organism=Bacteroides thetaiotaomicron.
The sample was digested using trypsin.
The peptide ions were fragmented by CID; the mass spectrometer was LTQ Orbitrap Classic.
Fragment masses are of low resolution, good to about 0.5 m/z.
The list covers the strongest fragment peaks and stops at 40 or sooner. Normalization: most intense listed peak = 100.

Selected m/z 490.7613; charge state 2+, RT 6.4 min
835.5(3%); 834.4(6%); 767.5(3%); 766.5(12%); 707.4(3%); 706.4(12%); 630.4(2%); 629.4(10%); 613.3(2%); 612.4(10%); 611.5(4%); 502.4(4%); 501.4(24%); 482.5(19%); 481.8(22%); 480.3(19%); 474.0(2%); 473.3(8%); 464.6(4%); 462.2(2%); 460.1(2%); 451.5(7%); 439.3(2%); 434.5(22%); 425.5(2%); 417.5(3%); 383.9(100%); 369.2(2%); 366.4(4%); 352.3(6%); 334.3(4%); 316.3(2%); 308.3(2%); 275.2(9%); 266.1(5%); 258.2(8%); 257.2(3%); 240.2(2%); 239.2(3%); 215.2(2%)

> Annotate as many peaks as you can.
ion	m/z
b2	215.2
y2-H2O	257.2
y2-NH3	258.2
y2	275.2
b3-H2O	334.3
b3	352.3
y6++	383.9
y7++	434.5
b4	480.3
precursor-H2O++	481.8
y4	501.4
y4 M+1	502.4
y5-H2O	611.5
y5-NH3	612.4
y5-NH3 M+1	613.3
y5	629.4
y5 M+1	630.4
b6	706.4
b6 M+1	707.4
y6	766.5
y6 M+1	767.5
b7	834.4
b7 M+1	835.5

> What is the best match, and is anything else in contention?
ITHQPEQK
Reliability: 99%

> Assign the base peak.
The ion observed at m/z 383.9 is y6++. It represents the last 6 residues (HQPEQK), charge 2+.

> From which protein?
N-acetyltransferase (DW011_08855, A0A415M281), residues 21 to 28; number of other genes with the same peptide: 5.